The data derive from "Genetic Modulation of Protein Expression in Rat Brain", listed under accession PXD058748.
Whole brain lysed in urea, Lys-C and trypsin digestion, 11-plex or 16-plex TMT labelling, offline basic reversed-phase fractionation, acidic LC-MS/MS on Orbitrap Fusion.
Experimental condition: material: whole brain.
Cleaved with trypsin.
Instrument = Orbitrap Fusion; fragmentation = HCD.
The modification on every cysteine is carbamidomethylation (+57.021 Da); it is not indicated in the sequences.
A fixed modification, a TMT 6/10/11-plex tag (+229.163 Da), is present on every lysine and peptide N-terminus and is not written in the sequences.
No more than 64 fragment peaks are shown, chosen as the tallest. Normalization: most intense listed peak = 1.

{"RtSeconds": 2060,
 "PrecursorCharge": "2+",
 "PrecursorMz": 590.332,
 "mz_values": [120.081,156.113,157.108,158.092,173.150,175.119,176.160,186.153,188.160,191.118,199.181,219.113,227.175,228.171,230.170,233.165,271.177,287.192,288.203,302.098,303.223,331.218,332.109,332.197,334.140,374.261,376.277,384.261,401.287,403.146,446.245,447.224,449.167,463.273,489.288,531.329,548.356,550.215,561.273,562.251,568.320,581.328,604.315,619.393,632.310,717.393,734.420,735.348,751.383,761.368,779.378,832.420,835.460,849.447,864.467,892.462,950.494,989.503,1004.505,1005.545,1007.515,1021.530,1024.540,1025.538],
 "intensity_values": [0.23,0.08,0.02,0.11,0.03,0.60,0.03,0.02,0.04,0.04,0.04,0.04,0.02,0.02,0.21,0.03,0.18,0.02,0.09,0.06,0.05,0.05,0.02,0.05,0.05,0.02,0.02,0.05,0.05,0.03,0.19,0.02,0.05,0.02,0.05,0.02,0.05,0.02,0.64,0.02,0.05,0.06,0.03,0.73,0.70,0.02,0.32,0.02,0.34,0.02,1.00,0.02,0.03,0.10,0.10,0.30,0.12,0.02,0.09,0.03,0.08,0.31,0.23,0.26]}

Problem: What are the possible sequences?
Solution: TDDAFILR
Conf.: near certain

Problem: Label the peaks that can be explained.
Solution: 779.378 is b5; 619.393 is y5; 632.310 is b4; 561.273 is b3; 175.119 is y1; 751.383 is a5; 734.420 is y6; 892.462 is b6; 120.081 is immonium F; 230.170 is intact tag; 446.245 is b2; 271.177 is y2-NH3; 158.092 is y1-NH3; 849.447 is y7; 864.467 is a6; 288.203 is y2; 302.098 is int(DDA); 581.328 is p-H2O++; 334.140 is int(DAF); 449.167 is int(DDAF); 331.218 is b1; 384.261 is y3-NH3; 303.223 is a1; 548.356 is y4; 401.287 is y3; 332.197 is int(AFI); 199.181 is int(IL-CO); 191.118 is int(AF-CO); 219.113 is int(AF); 604.315 is a4; 1005.545 is b7; 227.175 is int(IL); 761.368 is b5-H2O; 832.420 is y7-NH3; 531.329 is y4-NH3; 157.108 is y1-H2O; 717.393 is y6-NH3; 447.224 is int(DAFI)

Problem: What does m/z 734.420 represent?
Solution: The ion observed at m/z 734.420 is y6. It represents the last 6 residues (DAFILR), charge 1+.

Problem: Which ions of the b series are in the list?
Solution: b1, b2, b3, b4, b5, b6 and b7.